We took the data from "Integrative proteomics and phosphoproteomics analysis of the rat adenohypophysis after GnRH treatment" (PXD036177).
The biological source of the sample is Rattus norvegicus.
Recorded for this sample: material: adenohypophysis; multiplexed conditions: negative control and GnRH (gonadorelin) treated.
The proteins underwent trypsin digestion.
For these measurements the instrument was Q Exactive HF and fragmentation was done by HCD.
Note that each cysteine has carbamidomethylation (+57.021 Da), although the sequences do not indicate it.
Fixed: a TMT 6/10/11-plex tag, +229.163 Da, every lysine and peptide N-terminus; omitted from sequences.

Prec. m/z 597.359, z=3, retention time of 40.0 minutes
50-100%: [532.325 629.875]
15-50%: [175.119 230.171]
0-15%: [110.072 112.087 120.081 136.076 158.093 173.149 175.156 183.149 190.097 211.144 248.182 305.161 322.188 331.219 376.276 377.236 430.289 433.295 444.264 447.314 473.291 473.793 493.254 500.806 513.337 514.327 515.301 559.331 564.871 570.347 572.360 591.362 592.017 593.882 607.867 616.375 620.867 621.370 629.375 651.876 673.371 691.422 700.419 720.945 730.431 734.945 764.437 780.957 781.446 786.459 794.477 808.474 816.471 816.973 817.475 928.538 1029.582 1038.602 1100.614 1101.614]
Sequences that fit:
#1 TVENIKDPLFR - 99%
PTMs: only the fixed ones | Calculated monoisotopic mass: 1789.0504 Da | Cleavages seen: 9 of 10 | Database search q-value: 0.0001 | Measured neutral mass: 1789.055 Da | Order taken from the database: P8-L9
Assigned peaks: y1+ (175.119); y2+ (322.188); y4+ (532.325); y8++ (616.375); y10++ (730.431); b1+ (331.219); b2+ (430.289); b3+ (559.331); b4+ (673.371); b5+ (786.459); b6++ (572.360); b7++ (629.875); b9++ (734.945); b10++ (808.474); y1-NH3+ (158.093); y2-NH3+ (305.161); y4-NH3+ (515.301); y8-NH3++ (607.867); b7-H2O++ (620.867); b7-NH3++ (621.370); precursor-H2O+++ (591.362); int(PL-CO) (183.149); int(PL) (211.144); int(KD) (473.291); int(KDP) (570.347); int(NIKD) (700.419); imm R-NH3 (112.087); imm F (120.081); intact tag (230.171)